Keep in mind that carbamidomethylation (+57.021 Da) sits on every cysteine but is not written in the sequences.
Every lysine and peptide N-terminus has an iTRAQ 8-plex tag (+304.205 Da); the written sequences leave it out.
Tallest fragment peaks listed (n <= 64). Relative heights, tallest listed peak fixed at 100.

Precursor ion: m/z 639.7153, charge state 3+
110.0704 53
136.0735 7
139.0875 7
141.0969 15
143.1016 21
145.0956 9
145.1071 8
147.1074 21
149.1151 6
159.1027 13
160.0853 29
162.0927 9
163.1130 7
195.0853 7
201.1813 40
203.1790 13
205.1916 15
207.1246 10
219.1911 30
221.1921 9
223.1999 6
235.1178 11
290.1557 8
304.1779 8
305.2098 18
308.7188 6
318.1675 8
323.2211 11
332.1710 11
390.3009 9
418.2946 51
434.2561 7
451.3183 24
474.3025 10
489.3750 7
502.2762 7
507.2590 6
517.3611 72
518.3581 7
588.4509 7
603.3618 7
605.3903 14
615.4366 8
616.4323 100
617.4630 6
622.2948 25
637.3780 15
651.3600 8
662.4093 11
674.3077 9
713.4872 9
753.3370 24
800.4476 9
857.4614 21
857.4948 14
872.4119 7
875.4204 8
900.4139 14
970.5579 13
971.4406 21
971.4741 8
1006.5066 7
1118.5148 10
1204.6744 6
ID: IVVPPHLGYGEK (very strong, 99%)
Modifications: only the fixed ones
Molecular formula: C76[13C]14H145N21[15N]2O22
Calculated mass: 1916.1345 Da
Share of listed intensity explained: 47%
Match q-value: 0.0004
Protein match: Peptidyl-prolyl cis-trans isomerase FKBP9 (Fkbp9, Q9Z247)
Position in protein: 333-344
Organism: Mus musculus
Measured neutral mass: 1916.124 Da
Order not shown by the fragments: P5-H6, G10-E11
What each peak is: y1 451.3183, y3 637.3780, y4 800.4476, y5 857.4614, y6 970.5579, y8 1204.6744, y9^2 651.3600, b1 418.2946, b2 517.3611, b3 616.4323, b4 713.4872, b6^2 474.3025, a1 390.3009, a2 489.3750, int PH-CO 207.1246, int PH 235.1178, int PPH 332.1710, int PPHLG 502.2762, imm H 110.0704, imm Y 136.0735, intact tag 305.2098

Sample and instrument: The sample analysed here came from Mus musculus. Sample conditions: material: cultured fibroblast cells; time: 24 h treatment; medium: DMEM with 10% fetal bovine serum; mixed in run: normal NIH-3T3 and Ras-transformed NIH-3T3 cells treated with vehicle (DMSO), geldanamycin, PU-H71 or pochoxime A. Enzyme: trypsin. MS/MS acquired on TripleTOF 5600.